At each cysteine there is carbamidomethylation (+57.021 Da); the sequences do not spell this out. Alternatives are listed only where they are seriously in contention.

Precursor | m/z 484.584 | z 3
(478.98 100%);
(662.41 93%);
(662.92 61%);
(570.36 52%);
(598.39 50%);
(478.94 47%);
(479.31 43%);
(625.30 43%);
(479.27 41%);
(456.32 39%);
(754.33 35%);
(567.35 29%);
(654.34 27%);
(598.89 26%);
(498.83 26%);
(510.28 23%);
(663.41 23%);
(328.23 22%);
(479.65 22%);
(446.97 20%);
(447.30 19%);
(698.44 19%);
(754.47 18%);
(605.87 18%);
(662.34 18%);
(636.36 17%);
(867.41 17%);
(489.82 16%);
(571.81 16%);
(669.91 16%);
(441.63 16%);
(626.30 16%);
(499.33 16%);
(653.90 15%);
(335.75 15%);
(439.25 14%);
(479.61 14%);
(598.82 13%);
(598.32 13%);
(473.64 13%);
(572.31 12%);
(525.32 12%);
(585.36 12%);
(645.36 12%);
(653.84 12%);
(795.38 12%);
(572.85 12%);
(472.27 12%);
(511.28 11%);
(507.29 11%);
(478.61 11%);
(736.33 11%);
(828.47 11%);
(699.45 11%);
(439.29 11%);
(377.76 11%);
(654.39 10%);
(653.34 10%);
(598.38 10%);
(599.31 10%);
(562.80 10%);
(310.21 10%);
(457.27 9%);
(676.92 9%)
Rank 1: KQAKEIEDAEKY
Conf.: secure
Chemical formula: C63H102N16O23
Explained intensity: 42%
Bonds covered: 10 of 11
Precursor neutral mass: 1450.730 Da
Residues whose order the peaks leave open: K11-Y12
What each peak is:
(478.98 100%) <parent-H2O+++>;
(662.41 93%) <y_11++>;
(662.92 61%) <?>;
(570.36 52%) <?>;
(598.39 50%) <y_10++>;
(478.94 47%) <?>;
(479.31 43%) <?>;
(625.30 43%) <y_5+>;
(479.27 41%) <?>;
(456.32 39%) <b_4+>;
(754.33 35%) <y_6+>;
(567.35 29%) <b_5-H2O+>;
(654.34 27%) <?>;
(598.89 26%) <?>;
(498.83 26%) <?>;
(510.28 23%) <y_4+>;
(663.41 23%) <?>;
(328.23 22%) <b_3+>;
(479.65 22%) <?>;
(446.97 20%) <?>;
(447.30 19%) <?>;
(698.44 19%) <b_6+>;
(754.47 18%) <?>;
(605.87 18%) <?>;
(662.34 18%) <?>;
(636.36 17%) <?>;
(867.41 17%) <y_7+>;
(489.82 16%) <?>;
(571.81 16%) <b_10++>;
(669.91 16%) <?>;
(441.63 16%) <?>;
(626.30 16%) <y_5+ iso1>;
(499.33 16%) <?>;
(653.90 15%) <?>;
(335.75 15%) <?>;
(439.25 14%) <y_3+>;
(479.61 14%) <?>;
(598.82 13%) <?>;
(598.32 13%) <?>;
(473.64 13%) <?>;
(572.31 12%) <?>;
(525.32 12%) <?>;
(585.36 12%) <b_5+>;
(645.36 12%) <?>;
(653.84 12%) <?>;
(795.38 12%) <?>;
(572.85 12%) <?>;
(472.27 12%) <?>;
(511.28 11%) <?>;
(507.29 11%) <b_9++>;
(478.61 11%) <?>;
(736.33 11%) <?>;
(828.47 11%) <?>;
(699.45 11%) <b_6+ iso1>;
(439.29 11%) <?>;
(377.76 11%) <y_6++>;
(654.39 10%) <?>;
(653.34 10%) <?>;
(598.38 10%) <?>;
(599.31 10%) <?>;
(562.80 10%) <y_9++ or b_10-H2O++>;
(310.21 10%) <y_2+>;
(457.27 9%) <b_4+ iso1>;
(676.92 9%) <?>

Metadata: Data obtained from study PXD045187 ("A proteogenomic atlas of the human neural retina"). Taxonomy: Homo sapiens. Proteogenomic atlas of the healthy human neural retina, combining long-read RNA sequencing, whole-genome sequencing and shotgun proteomics to find novel transcript and protein isoforms. Neural retina from three donors without visual impairment was digested with several proteases to maximise coverage and searched against a custom database of predicted novel open reading frames. Sample details: material: neural retina; clinical group: healthy (no visual impairment). The sample was digested using chymotrypsin. Run on timsTOF Pro 2. Fragment masses are of low resolution, good to about 0.5 m/z.